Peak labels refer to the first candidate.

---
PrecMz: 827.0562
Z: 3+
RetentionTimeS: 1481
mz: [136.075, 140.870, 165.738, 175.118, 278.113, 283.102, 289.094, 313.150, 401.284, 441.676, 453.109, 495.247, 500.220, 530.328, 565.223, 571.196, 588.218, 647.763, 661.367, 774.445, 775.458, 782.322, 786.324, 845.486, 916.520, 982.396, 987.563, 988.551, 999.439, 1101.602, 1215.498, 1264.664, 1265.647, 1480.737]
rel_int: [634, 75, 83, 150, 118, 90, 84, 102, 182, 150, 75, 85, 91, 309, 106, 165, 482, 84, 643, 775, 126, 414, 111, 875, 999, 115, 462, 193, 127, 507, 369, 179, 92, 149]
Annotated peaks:
  136.075 immonium Y
  175.118 y1
  278.113 int. YN
  283.102 b3-NH3
  289.094 int. C[Carbamidomethyl]Q
  313.150 int. PTN
  401.284 y3
  530.328 y4
  571.196 b5-NH3
  588.218 b5
  661.367 y5
  774.445 y6
  786.324 b7
  845.486 y7
  916.520 y8
  982.396 b9-NH3
  987.563 y9
  999.439 b9
  1101.602 y10
  1215.498 b11
  1264.664 y11
  1480.737 y13
Top candidate: QGNC[Carbamidomethyl]QPTNVSEYNAAALMELLR
Assignment confidence: 99%
Mods: carbamidomethylation on C4
Molecular formula: C103H167N31O36S2
Error: -6.6 ppm
Intensity explained: 83%
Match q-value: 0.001
Stretches of unproven order: Q1-Q5, P6-T7, N8-V9, S10-E11

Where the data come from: Enzyme used for proteolysis: trypsin. The instrument in this experiment was Q Exactive; ions were fragmented by HCD.